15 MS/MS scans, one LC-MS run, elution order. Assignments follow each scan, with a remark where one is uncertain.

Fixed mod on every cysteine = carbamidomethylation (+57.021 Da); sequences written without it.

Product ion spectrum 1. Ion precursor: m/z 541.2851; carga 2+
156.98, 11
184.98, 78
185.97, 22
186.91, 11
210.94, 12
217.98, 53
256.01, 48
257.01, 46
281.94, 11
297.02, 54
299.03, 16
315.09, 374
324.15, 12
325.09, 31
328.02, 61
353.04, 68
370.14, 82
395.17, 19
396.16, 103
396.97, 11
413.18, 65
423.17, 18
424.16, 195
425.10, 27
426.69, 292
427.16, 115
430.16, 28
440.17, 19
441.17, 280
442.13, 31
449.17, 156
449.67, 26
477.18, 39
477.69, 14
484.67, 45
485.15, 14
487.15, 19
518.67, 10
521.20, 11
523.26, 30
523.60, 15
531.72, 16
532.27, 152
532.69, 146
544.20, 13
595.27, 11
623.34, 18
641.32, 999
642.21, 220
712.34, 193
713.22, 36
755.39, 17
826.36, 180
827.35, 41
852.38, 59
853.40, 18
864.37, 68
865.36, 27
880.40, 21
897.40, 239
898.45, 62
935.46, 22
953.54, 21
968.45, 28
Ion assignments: b2+ = 184.98 | y2+ = 217.98 | b3+ = 256.01 | y3-H2O+ = 315.09 | b4-NH3+ = 353.04 | b4+ = 370.14 | b5-NH3+ = 424.16 | b5-NH3+ isotope = 425.10 | y4+ = 430.16 | b5+ = 441.17 | b5+ isotope = 442.13 | y10++ = 449.17 | y11++ = 484.67 | y5+ = 487.15 | precursor-H2O++ = 532.27 | b7+ = 595.27 | y7+ = 641.32 | y7+ isotope = 642.21 | y8+ = 712.34 | y8+ isotope = 713.22 | y9+ = 826.36 | y9+ isotope = 827.35 | b10+ = 864.37 | b10+ isotope = 865.36 | y10-NH3+ = 880.40 | y10+ = 897.40 | y10+ isotope = 898.45 | b11+ = 935.46 | y11+ = 968.45
Suggested sequence: LAANAPGGPDAK
ID confidence: 99%

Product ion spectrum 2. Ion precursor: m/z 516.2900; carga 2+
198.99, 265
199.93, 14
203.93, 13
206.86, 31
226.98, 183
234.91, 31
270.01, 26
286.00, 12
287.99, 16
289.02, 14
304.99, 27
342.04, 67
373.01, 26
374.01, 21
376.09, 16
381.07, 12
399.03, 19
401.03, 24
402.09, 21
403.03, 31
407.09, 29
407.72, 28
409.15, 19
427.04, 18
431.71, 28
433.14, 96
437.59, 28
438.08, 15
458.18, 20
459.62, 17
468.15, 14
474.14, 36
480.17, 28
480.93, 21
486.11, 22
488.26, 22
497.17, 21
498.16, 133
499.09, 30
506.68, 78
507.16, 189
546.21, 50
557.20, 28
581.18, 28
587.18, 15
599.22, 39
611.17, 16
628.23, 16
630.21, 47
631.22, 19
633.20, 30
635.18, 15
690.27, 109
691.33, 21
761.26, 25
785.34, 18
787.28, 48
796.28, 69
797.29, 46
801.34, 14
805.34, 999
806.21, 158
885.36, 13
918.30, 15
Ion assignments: a2+ = 198.99 | b2+ = 226.98 | y3+ = 304.99 | b3+ = 342.04 | y5+ = 433.14 | a5+ = 458.18 | b5+ = 486.11 | precursor-H2O++ = 507.16 | y6+ = 546.21 | b6-H2O+ = 581.18 | b6+ = 599.22 | y7+ = 633.20 | y8+ = 690.27 | y8+ isotope = 691.33 | y9-H2O+ = 787.28 | y9+ = 805.34 | y9+ isotope = 806.21
Suggested sequence: LIDGSLGATGK
ID confidence: 99%

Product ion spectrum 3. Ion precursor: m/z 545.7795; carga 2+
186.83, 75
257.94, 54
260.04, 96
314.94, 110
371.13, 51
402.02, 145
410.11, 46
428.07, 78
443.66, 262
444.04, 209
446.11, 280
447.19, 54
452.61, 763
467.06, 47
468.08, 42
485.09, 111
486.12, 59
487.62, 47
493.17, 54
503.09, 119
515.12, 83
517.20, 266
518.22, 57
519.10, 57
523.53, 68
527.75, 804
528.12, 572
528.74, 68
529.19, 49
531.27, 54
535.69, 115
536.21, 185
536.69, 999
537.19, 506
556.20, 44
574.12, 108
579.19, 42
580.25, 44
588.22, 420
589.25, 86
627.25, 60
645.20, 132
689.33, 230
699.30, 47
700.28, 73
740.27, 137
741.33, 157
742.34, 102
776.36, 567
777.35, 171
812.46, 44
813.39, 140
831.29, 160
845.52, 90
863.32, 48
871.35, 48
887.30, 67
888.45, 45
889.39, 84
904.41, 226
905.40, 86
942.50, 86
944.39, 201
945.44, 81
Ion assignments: y2+ = 260.04 | b3+ = 314.94 | b4+ = 402.02 | y3+ = 446.11 | y3+ isotope = 447.19 | y8++ = 452.61 | b5-H2O+ = 485.09 | b5+ = 503.09 | y4+ = 517.20 | y4+ isotope = 518.22 | precursor-H2O++ = 536.69 | b6-H2O+ = 556.20 | b6+ = 574.12 | y5+ = 588.22 | y5+ isotope = 589.25 | b7-H2O+ = 627.25 | b7+ = 645.20 | y6+ = 689.33 | y7+ = 776.36 | y7+ isotope = 777.35 | b8+ = 831.29 | y8-NH3+ = 887.30 | y8-NH3+ isotope = 888.45 | y8+ = 904.41 | y8+ isotope = 905.40 | b9+ = 944.39 | b9+ isotope = 945.44
Suggested sequence: GEQSTAAWLK
ID confidence: 99%

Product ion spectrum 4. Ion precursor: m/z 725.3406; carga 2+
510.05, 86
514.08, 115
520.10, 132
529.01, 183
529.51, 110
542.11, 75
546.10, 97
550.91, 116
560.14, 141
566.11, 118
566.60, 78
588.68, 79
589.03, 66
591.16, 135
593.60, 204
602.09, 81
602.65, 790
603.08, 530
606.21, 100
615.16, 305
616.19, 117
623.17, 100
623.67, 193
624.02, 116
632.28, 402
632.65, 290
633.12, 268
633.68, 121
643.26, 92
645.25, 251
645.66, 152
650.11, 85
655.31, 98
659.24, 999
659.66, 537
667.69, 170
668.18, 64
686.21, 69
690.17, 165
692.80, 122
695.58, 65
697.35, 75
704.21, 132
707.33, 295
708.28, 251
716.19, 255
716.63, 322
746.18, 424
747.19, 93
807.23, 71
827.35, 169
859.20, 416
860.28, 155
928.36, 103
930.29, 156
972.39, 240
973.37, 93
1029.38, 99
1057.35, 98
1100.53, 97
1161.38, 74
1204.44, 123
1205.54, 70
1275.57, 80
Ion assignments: y4+ = 514.08 | y10++ = 550.91 | b6+ = 591.16 | y5+ = 615.16 | y5+ isotope = 616.19 | b7-H2O+ = 686.21 | b7+ = 704.21 | precursor-H2O++ = 716.63 | y6+ = 746.18 | y6+ isotope = 747.19 | a8+ = 807.23 | y7+ = 859.20 | y7+ isotope = 860.28 | y8+ = 972.39 | y8+ isotope = 973.37 | y10+ = 1100.53 | b12+ = 1275.57
Suggested sequence: GYEGALLMTSHDR
ID confidence: 98%

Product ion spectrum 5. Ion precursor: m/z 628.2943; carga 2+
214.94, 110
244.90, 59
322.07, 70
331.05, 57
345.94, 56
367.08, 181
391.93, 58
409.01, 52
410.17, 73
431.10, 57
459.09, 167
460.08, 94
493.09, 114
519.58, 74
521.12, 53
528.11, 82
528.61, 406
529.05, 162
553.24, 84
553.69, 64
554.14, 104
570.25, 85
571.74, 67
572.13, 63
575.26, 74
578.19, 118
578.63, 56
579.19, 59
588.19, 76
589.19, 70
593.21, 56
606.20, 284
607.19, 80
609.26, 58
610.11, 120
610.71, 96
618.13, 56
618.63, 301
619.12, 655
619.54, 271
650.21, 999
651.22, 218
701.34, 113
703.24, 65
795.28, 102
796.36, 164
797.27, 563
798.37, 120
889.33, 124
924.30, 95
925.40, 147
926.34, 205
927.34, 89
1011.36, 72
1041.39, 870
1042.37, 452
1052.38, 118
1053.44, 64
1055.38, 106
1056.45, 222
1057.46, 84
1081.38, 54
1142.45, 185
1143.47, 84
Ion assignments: b2+ = 214.94 | y3+ = 367.08 | a4+ = 431.10 | b4+ = 459.09 | y9++ = 521.12 | y5+ = 553.24 | y10++ = 571.74 | a5+ = 578.19 | b5-H2O+ = 588.19 | b5+ = 606.20 | b5+ isotope = 607.19 | precursor-H2O++ = 619.12 | y6+ = 650.21 | y6+ isotope = 651.22 | b6+ = 703.24 | y7+ = 797.27 | y7+ isotope = 798.37 | b8+ = 889.33 | y8+ = 926.34 | y8+ isotope = 927.34 | y9+ = 1041.39 | y9+ isotope = 1042.37 | b9+ = 1052.38 | b9+ isotope = 1053.44 | a10+ = 1081.38 | y10+ = 1142.45 | y10+ isotope = 1143.47
Suggested sequence: ITDEFPGEYGK
ID confidence: 99%

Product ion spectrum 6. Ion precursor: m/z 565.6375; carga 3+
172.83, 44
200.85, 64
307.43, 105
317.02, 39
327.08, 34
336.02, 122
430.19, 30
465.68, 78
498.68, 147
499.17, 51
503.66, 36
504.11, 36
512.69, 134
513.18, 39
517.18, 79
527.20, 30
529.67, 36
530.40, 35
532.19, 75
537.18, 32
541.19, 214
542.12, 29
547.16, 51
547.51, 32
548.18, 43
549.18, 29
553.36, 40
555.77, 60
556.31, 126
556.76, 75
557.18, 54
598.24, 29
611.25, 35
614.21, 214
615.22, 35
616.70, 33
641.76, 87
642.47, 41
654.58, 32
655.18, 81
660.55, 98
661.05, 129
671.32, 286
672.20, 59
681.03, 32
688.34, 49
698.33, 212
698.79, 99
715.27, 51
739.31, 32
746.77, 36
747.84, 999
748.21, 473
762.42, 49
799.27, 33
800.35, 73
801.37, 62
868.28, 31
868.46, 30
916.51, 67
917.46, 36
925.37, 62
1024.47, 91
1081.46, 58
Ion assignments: y6++ = 307.43 | y3+ = 317.02 | y7++ = 336.02 | y4+ = 430.19 | b10++ = 512.69 | y5+ = 517.18 | y11++ = 529.67 | b11++ = 541.19 | y12++ = 598.24 | y6+ = 614.21 | y6+ isotope = 615.22 | y13++ = 641.76 | y7+ = 671.32 | y7+ isotope = 672.20 | y14++ = 698.33 | y15++ = 747.84 | b8+ = 868.28 | b9+ = 925.37 | b10+ = 1024.47 | b11+ = 1081.46
Suggested sequence: SIVLSHACGVGPSLAAR
ID confidence: 99%

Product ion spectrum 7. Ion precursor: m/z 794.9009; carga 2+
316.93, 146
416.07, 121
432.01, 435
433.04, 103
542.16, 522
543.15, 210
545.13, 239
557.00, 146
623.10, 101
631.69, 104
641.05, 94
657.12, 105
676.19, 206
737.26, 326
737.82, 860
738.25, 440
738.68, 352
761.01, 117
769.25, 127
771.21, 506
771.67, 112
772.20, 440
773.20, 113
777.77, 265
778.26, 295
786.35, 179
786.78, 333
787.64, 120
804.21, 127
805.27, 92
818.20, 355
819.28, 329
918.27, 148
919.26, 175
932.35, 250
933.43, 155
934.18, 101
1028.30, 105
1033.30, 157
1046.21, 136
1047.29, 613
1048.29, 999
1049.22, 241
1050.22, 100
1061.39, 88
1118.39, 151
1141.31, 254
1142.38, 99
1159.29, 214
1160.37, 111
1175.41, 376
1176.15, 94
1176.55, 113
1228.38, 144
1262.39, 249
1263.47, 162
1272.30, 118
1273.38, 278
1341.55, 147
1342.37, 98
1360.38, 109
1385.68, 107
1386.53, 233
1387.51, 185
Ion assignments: y3+ = 316.93 | y5+ = 542.16 | y5+ isotope = 543.15 | b5+ = 557.00 | y13++ = 737.82 | b7+ = 771.21 | precursor-NH3++ = 786.78 | y7+ = 818.20 | b8+ = 918.27 | b9+ = 1047.29 | b11+ = 1272.30 | b12+ = 1385.68
Suggested sequence: DRGVEVDFEPQLGK
ID confidence: 99%

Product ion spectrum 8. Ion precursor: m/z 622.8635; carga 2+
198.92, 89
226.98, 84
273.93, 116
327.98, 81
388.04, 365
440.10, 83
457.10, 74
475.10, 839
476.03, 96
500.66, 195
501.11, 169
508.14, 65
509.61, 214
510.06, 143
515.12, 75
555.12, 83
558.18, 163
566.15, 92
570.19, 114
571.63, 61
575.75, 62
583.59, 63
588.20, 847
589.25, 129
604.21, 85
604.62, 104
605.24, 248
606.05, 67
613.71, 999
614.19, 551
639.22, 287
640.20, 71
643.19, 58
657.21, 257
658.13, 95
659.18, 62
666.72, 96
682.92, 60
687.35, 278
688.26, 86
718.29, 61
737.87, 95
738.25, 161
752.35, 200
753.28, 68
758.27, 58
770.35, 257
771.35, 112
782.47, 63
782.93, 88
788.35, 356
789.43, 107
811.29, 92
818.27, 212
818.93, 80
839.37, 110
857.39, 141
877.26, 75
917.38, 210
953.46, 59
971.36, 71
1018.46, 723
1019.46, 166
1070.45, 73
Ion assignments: b2+ = 226.98 | y2+ = 273.93 | b3+ = 327.98 | y3+ = 388.04 | y4+ = 475.10 | y4+ isotope = 476.03 | y9++ = 509.61 | b5+ = 558.18 | y10++ = 566.15 | y5-H2O+ = 570.19 | y5+ = 588.20 | y5+ isotope = 589.25 | precursor-H2O++ = 613.71 | b6-H2O+ = 639.22 | b6-H2O+ isotope = 640.20 | b6+ = 657.21 | b6+ isotope = 658.13 | y6+ = 687.35 | y6+ isotope = 688.26 | b7-H2O+ = 752.35 | b7-H2O+ isotope = 753.28 | b7+ = 770.35 | y7+ = 788.35 | y7+ isotope = 789.43 | b8-H2O+ = 839.37 | b8+ = 857.39 | y8+ = 917.38 | b9-H2O+ = 953.46 | b9+ = 971.36 | y9+ = 1018.46 | y9+ isotope = 1019.46 | b10+ = 1070.45
Suggested sequence: LITETVLSNVR
ID confidence: 99%

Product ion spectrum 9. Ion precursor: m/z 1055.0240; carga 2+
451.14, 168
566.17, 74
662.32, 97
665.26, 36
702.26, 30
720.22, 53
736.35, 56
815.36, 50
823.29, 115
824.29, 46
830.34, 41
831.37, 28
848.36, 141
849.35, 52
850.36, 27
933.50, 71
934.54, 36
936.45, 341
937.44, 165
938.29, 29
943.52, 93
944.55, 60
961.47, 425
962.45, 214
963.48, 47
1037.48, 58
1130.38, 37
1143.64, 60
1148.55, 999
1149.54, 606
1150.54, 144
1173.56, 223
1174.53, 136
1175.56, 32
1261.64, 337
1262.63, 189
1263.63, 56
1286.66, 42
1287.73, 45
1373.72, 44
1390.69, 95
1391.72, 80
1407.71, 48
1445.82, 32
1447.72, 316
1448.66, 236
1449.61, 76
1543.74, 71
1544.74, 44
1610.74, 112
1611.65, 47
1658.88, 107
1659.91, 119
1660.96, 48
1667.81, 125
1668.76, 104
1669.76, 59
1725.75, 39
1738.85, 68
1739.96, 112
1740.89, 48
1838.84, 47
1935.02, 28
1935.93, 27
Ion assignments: b6+ = 662.32 | b7-NH3+ = 702.26 | y7+ = 823.29 | y7+ isotope = 824.29 | b8-H2O+ = 830.34 | b8+ = 848.36 | b8+ isotope = 849.35 | a9+ = 933.50 | y8+ = 936.45 | y8+ isotope = 937.44 | b9-H2O+ = 943.52 | b9+ = 961.47 | b9+ isotope = 962.45 | y10+ = 1148.55 | y10+ isotope = 1149.54 | b11+ = 1173.56 | b11+ isotope = 1174.53 | y11+ = 1261.64 | y11+ isotope = 1262.63 | b12+ = 1286.66 | y12-NH3+ = 1373.72 | y12+ = 1390.69 | y12+ isotope = 1391.72 | y13+ = 1447.72 | y13+ isotope = 1448.66 | y14+ = 1610.74 | y14+ isotope = 1611.65 | y15+ = 1667.81 | y15+ isotope = 1668.76 | y16+ = 1738.85 | b18+ = 1935.02 | b18+ isotope = 1935.93
Suggested sequence: KLEAGYGELPDLATVDFDR
ID confidence: 99%

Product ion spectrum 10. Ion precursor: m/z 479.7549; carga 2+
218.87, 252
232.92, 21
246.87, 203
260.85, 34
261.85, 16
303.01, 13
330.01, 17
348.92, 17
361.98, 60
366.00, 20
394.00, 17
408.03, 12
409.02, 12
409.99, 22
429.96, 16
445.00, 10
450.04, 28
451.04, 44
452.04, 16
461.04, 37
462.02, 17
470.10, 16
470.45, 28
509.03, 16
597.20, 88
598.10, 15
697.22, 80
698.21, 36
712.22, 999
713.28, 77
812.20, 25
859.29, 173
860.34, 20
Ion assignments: a2+ = 218.87 | b2+ = 246.87 | y3+ = 303.01 | b3+ = 361.98 | y4+ = 450.04 | b4+ = 509.03 | y5+ = 597.20 | y5+ isotope = 598.10 | y6+ = 712.22 | b7+ = 812.20 | y7+ = 859.29 | y7+ isotope = 860.34
Suggested sequence: VFDFFGVK
ID confidence: 99%

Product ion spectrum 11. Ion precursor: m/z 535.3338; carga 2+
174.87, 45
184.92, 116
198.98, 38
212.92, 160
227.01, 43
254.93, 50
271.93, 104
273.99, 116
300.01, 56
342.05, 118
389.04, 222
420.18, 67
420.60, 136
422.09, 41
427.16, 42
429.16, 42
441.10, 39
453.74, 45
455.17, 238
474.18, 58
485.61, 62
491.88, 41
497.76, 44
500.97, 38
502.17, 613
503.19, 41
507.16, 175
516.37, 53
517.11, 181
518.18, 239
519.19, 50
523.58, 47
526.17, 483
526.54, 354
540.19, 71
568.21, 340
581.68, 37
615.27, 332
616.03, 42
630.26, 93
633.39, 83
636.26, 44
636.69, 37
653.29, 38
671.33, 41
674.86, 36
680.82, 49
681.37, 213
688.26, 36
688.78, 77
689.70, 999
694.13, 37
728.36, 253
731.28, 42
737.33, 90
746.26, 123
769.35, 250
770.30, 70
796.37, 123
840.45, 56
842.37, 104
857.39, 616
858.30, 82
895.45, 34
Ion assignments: y1+ = 174.87 | a2+ = 184.92 | b2+ = 212.92 | y2+ = 273.99 | b3+ = 342.05 | y3+ = 389.04 | a4+ = 427.16 | y7++ = 429.16 | b4+ = 455.17 | y4+ = 502.17 | y4+ isotope = 503.19 | precursor-H2O++ = 526.17 | b5+ = 568.21 | y5+ = 615.27 | b6+ = 681.37 | y6+ = 728.36 | b7+ = 796.37 | y7-NH3+ = 840.45 | y7+ = 857.39 | y7+ isotope = 858.30 | b8+ = 895.45
Suggested sequence: VLELILDVR
ID confidence: 99%

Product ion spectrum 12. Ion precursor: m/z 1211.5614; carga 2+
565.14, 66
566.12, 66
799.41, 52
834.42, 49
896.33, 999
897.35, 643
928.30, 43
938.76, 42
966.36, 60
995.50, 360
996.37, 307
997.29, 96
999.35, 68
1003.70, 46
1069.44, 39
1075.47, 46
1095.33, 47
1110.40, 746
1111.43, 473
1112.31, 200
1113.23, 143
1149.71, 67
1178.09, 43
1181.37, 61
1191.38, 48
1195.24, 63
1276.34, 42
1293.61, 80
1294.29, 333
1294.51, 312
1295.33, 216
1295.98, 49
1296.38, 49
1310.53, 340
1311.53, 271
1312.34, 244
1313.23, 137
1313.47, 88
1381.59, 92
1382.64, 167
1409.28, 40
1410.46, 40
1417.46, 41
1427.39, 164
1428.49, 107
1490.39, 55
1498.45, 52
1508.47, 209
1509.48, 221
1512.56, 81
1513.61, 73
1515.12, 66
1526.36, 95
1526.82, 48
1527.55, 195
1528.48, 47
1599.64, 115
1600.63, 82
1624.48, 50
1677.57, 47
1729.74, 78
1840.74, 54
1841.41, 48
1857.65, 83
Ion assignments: y5+ = 565.14 | y7+ = 799.41 | y8+ = 896.33 | y8+ isotope = 897.35 | y9+ = 995.50 | b10-NH3+ = 1095.33 | y10+ = 1110.40 | y10+ isotope = 1111.43 | b10+ = 1112.31 | b10+ isotope = 1113.23 | y12-NH3+ = 1293.61 | b12-H2O+ = 1294.51 | b12-H2O+ isotope = 1295.33 | y12+ = 1310.53 | y12+ isotope = 1311.53 | y13+ = 1381.59 | b13+ = 1427.39 | b13+ isotope = 1428.49 | a14+ = 1498.45 | b14-H2O+ = 1508.47 | b14-NH3+ = 1509.48 | y14+ = 1512.56 | y14+ isotope = 1513.61 | y15+ = 1599.64 | y15+ isotope = 1600.63 | b16-NH3+ = 1677.57 | b17+ = 1857.65
Suggested sequence: LAACFMESMATVDVPAYGYGIR
ID confidence: 90%

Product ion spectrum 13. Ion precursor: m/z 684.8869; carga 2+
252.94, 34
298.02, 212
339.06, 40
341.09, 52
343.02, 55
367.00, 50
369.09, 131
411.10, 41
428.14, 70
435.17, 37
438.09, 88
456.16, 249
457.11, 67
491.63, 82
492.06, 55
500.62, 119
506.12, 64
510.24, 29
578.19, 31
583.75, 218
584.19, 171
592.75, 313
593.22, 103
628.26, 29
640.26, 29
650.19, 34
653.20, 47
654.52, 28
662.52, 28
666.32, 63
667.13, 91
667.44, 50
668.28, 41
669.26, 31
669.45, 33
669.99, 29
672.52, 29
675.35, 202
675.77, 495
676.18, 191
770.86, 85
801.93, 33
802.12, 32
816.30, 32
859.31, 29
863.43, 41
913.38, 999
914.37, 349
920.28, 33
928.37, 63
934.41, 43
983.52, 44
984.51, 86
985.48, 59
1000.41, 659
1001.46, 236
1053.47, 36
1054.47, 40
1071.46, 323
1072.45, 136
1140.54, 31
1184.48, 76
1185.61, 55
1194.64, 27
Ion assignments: b3+ = 298.02 | a4+ = 341.09 | b4+ = 369.09 | a5+ = 428.14 | y3+ = 435.17 | b5-H2O+ = 438.09 | b5+ = 456.16 | y8-H2O++ = 491.63 | y8++ = 500.62 | y4+ = 506.12 | y10-H2O++ = 583.75 | y10++ = 592.75 | y5+ = 653.20 | precursor-H2O++ = 675.77 | y6+ = 816.30 | b8+ = 863.43 | y7+ = 913.38 | y7+ isotope = 914.37 | b9+ = 934.41 | y8+ = 1000.41 | y8+ isotope = 1001.46 | y9-NH3+ = 1054.47 | y9+ = 1071.46 | y9+ isotope = 1072.45 | y10+ = 1184.48 | y10+ isotope = 1185.61 | b11+ = 1194.64
Suggested sequence: ALLASPYFAFLR
ID confidence: 99%

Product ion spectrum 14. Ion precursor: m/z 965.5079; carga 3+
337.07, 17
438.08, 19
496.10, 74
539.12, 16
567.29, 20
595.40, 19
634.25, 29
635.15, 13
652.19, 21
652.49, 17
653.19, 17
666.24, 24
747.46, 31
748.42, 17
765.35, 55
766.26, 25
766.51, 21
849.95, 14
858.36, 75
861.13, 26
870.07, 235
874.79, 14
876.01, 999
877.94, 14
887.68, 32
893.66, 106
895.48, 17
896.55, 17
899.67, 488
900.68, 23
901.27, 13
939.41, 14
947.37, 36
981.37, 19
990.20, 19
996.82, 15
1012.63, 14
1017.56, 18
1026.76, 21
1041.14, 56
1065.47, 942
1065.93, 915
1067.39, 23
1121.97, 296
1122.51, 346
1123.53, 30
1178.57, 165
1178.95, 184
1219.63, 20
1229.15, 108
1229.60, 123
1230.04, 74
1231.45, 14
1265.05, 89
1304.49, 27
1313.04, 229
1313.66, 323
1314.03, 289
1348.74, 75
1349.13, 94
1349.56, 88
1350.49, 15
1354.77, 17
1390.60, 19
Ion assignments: b7-H2O+ = 634.25 | b7-H2O+ isotope = 635.15 | b8-H2O+ = 747.46 | b8-H2O+ isotope = 748.42 | b8+ = 765.35 | b8+ isotope = 766.26 | y25+++ = 876.01 | y26-H2O+++ = 893.66 | y26+++ = 899.67 | y20++ = 1065.47 | y21++ = 1122.51 | y22++ = 1178.95 | y23++ = 1229.60 | y24++ = 1265.05 | y25++ = 1313.66 | y26++ = 1349.13
Suggested sequence: VVAPATLLPAGIAEMGVEVFHSMQEGLK
ID confidence: 90%

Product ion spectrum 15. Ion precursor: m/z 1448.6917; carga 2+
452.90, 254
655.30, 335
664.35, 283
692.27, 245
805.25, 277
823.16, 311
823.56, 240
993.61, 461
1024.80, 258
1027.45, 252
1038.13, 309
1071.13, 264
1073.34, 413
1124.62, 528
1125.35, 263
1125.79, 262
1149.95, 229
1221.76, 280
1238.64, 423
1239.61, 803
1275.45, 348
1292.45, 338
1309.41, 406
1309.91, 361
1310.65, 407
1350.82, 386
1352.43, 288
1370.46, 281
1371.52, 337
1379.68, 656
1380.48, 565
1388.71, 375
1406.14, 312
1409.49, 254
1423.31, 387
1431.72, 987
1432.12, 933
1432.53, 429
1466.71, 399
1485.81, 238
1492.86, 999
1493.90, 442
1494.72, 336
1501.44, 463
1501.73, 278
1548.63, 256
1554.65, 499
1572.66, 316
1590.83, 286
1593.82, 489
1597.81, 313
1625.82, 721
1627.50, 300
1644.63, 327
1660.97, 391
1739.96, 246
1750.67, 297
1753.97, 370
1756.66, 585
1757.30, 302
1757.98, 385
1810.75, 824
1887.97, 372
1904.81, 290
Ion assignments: y8+ = 823.56 | y10+ = 993.61 | y11+ = 1124.62 | y14+ = 1379.68 | y15+ = 1492.86 | y15+ isotope = 1493.90
Suggested sequence: QAIDDDSNQTGQMLAALMGIAQATFASK
ID confidence: 60%

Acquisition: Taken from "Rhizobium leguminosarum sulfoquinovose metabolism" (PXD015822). Organism of origin: Rhizobium cf. leguminosarum. Protease: trypsin. The fragmentation method was CID, and the measurements were made on LTQ Orbitrap Elite. Expect fragment mass errors of up to 0.5 m/z.